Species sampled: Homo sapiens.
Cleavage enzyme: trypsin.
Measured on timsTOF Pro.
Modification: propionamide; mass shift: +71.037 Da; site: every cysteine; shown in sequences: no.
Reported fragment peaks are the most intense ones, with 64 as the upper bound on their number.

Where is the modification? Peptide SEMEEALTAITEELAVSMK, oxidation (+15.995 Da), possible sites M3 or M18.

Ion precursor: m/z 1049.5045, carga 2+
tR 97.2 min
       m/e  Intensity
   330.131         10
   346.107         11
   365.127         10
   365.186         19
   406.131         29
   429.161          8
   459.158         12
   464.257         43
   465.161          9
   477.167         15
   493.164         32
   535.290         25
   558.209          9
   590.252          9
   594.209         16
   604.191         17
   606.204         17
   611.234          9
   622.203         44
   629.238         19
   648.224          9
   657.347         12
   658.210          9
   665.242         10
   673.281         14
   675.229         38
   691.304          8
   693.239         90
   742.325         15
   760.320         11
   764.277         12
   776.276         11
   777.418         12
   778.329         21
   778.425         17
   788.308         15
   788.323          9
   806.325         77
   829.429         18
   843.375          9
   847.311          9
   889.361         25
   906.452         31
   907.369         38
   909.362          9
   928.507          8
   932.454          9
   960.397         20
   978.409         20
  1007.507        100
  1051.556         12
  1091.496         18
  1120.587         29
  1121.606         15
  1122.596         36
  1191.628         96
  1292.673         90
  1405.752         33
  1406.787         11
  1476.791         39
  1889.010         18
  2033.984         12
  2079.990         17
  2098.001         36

The signal assigned to b6 at 693.239, y9 at 1007.507 and y11 at 1191.628 is compatible with M3 and not with M18. The position is M3, as in SEM(ox)EEALTAITEELAVSMK.

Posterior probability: 0.99
Fragment matches:
m/z 330.13: internal-EEA
m/z 346.11: b3-18
m/z 365.19: y3
m/z 406.13: internal-EM(ox)E
m/z 429.16: b4-64
m/z 464.26: y4
m/z 465.16: a4
m/z 477.17: internal-M(ox)EEA
m/z 493.16: b4
m/z 535.29: y5
m/z 594.21: a5
m/z 604.19: b5-18
m/z 622.20: b5
m/z 629.24: b6-64
m/z 665.24: a6
m/z 675.23: b6-18
m/z 693.24: b6
m/z 742.33: b7-64
m/z 777.42: y7
m/z 778.33: a7
m/z 788.31: b7-18
m/z 806.33: b7
m/z 843.38: b8-64
m/z 889.36: b8-18
m/z 906.45: y8
m/z 907.37: b8
m/z 932.45: y17-18^2
m/z 960.40: b9-18
m/z 978.41: b9
m/z 1007.51: y9
m/z 1091.50: b10
m/z 1120.59: y10
m/z 1191.63: y11
m/z 1292.67: y12
m/z 1405.75: y13
m/z 1476.79: y14
m/z 2098.00: precursor